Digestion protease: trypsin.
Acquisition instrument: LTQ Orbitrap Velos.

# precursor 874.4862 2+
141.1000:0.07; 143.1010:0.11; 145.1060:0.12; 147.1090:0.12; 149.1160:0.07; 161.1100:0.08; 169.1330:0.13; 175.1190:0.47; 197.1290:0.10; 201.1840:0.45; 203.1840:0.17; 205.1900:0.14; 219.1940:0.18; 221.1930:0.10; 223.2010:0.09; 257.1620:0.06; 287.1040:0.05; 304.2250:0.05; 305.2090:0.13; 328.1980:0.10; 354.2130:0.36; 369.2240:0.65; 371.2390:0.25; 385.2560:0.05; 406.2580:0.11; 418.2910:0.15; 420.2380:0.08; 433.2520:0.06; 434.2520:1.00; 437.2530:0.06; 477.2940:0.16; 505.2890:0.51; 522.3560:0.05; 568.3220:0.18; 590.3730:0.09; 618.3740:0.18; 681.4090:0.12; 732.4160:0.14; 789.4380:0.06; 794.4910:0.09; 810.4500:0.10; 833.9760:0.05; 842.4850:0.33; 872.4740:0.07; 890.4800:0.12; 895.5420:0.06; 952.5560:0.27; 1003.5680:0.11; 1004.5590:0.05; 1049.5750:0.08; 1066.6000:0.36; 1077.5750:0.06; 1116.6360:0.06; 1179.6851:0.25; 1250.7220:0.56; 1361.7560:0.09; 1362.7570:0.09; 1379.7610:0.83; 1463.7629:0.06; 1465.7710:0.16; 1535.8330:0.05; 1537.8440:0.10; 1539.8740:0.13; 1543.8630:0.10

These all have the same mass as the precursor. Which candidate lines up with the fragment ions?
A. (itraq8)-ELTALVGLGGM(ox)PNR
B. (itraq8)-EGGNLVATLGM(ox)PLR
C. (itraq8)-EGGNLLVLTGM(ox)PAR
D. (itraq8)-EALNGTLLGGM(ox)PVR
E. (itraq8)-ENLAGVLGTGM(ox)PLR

Answer: D ((itraq8)-EALNGTLLGGM(ox)PVR).

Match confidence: 99%
Explained peaks: 175.1190 is y1 | 371.2390 is y3 | 434.2520 is b1 | 505.2890 is b2 | 618.3740 is b3 | 732.4160 is b4 | 789.4380 is b5 | 890.4800 is b6 | 1003.5680 is b7 | 257.1620 is y2-NH3 | 354.2130 is y3-NH3 | 952.5560 is y10-CH4SO | 1066.6000 is y11-CH4SO | 1179.6851 is y12-CH4SO | 1250.7220 is y13-CH4SO | 872.4740 is b6-H2O | 406.2580 is a1 | 477.2940 is a2 | 590.3730 is a3 | 842.4850 is precursor-CH4SO²⁺ | 305.2090 is tag ion